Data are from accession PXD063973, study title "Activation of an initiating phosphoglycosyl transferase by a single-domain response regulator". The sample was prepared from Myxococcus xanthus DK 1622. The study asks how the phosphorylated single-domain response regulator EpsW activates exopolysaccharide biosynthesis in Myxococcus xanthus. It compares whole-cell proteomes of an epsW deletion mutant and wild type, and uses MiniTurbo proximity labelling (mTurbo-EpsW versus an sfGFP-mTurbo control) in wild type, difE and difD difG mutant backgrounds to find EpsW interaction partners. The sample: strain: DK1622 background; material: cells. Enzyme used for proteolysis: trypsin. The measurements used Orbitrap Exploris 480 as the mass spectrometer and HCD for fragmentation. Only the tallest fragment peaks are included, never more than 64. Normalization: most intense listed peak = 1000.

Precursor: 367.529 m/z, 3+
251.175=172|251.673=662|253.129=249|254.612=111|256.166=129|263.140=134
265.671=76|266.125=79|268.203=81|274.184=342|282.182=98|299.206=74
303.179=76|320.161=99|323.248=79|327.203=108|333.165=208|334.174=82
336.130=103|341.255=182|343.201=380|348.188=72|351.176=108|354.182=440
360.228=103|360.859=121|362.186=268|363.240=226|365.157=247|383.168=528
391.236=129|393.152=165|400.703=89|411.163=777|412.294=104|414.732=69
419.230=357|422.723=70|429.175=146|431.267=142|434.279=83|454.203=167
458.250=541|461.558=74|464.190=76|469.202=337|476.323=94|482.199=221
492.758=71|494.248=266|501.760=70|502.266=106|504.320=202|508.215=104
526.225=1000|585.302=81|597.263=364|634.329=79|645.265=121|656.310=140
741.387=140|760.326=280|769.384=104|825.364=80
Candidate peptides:
  LKVYAGDTHP (99%)
Formula: C50H77N13O15 | Calculated mass: 1099.5662 Da | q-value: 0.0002 | Species: Myxococcus xanthus | Order not fixed by the main ion series: K2-V3, D7-T8, H9-P10
Marked peaks: 253.129 -> y2, 469.202 -> y4, 526.225 -> y5, 597.263 -> y6, 760.326 -> y7, 494.248 -> y9++, 341.255 -> b3, 504.320 -> b4, 508.215 -> y5-H2O, 254.612 -> y5-H2O++, 323.248 -> b3-H2O, 476.323 -> a4, 334.174 -> internal VYA, 391.236 -> internal KVY, 411.163 -> internal GDTH